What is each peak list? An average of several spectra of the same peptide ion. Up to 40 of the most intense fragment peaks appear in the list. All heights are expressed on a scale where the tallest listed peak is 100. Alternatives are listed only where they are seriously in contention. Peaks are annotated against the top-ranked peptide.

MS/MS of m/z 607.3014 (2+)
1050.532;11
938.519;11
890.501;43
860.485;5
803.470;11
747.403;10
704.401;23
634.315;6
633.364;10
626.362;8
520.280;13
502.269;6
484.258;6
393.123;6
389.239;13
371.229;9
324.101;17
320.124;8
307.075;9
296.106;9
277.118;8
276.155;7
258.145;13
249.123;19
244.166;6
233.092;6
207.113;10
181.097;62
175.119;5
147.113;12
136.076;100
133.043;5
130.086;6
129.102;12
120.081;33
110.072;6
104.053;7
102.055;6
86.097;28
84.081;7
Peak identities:
147.113: y1 +K
276.155: y2 +E
389.239: y3 +L
520.280: y4 +M
633.364: y5 +L
704.401: y6 +A
803.470: y7 +V
890.501: y8 +S
1050.532: y9 +C[Carbamidomethyl]
324.101: b2 +YC[Carbamidomethyl]
129.102: y1-H2O
130.086: y1-NH3
258.145: y2-H2O
371.229: y3-H2O
502.269: y4-H2O
393.123: b3-H2O
296.106: a2
84.081: immonium K-NH3
86.097: immonium L/I
102.055: immonium E
104.053: immonium M
133.043: immonium C(cam)
136.076: immonium Y
Leading candidate: YC[Carbamidomethyl]SVALMLEK (prob. 0.99)
Modifications: carbamidomethylation on C2
Chemical formula: C53H88N12O16S2
Calculated monoisotopic mass: 1212.5883 Da
Share of listed intensity explained: 63%
Bonds covered: 9 of 9
From protein: Protein YhfA (yhfA, P0ADX1)
Location: 112-121
Species: Escherichia coli

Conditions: Sample: Escherichia coli. The spectra were recorded with HCD fragmentation.